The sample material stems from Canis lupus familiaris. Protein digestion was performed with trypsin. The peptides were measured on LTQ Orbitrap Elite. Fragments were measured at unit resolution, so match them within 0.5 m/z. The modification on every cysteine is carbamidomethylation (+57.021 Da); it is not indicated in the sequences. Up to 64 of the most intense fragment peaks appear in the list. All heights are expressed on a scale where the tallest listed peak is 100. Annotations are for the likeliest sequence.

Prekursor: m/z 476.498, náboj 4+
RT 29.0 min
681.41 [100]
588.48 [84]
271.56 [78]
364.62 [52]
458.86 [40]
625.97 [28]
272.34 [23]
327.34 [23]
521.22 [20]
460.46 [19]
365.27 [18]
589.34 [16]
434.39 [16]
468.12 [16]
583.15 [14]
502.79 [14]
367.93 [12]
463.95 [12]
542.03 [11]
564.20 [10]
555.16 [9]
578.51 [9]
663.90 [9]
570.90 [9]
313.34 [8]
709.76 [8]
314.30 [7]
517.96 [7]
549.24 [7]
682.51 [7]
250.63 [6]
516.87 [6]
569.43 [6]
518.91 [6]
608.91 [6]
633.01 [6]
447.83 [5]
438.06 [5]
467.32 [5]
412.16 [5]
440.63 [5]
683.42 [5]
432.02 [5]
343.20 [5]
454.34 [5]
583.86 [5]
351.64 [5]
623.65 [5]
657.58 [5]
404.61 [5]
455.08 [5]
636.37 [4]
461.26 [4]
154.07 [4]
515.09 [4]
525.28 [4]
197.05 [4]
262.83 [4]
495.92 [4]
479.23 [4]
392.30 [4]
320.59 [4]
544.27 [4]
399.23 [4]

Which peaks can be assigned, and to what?
271.56 is y5^2, 364.62 is y7^2, 542.03 is y11^2, 625.97 is y13^2, 521.22 is y16^3, 564.20 is y17^3, 343.20 is b3, 327.34 is b6^2, 588.48 is b12^2, 681.41 is b14^2

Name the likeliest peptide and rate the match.
GREPGRPAAAPDADGGRPR, probability 0.99

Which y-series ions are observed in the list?
y5, y7, y11, y13, y16 and y17.

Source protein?
Crystallin beta-gamma domain containing 1 (CRYBG1, A0A8P0TEL0), residues 552 to 570 (not unique: other genes encoding it, 2).

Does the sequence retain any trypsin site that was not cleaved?
1, namely after R2.